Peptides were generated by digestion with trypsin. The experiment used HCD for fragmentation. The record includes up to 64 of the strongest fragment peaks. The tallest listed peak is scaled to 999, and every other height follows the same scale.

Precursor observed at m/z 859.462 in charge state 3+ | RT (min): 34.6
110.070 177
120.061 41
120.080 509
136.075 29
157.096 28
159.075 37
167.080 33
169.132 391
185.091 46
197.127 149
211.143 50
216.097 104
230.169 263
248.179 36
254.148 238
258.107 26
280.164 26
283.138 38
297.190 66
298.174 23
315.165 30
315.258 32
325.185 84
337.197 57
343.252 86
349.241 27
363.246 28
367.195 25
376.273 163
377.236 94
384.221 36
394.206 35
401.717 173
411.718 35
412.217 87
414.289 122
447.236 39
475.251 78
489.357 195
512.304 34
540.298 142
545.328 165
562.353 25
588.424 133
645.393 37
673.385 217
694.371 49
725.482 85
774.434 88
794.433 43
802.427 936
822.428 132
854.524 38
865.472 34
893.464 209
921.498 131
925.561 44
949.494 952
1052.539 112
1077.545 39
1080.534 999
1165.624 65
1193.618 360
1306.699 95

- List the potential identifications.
  * [TMT6plex]-FYPGQAPSLAENFAEHVLK[TMT6plex] - firm

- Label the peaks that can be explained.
  imm. H = 110.070 | imm. F = 120.080 | imm. Y = 136.075 | cleaved tag = 230.169 | internal-PSL-H2O = 280.164 | internal-PGQ = 283.138 | internal-PSL = 298.174 | a1 = 349.241 | y4^2 = 363.246 | y1 = 376.273 | b1 = 377.236 | y2 = 489.357 | a2 = 512.304 | b2 = 540.298 | y3 = 588.424 | b4 = 694.371 | y4 = 725.482 | a5 = 794.433 | b5 = 822.428 | y5 = 854.524 | a6 = 865.472 | b6 = 893.464 | y6 = 925.561 | b8 = 1077.545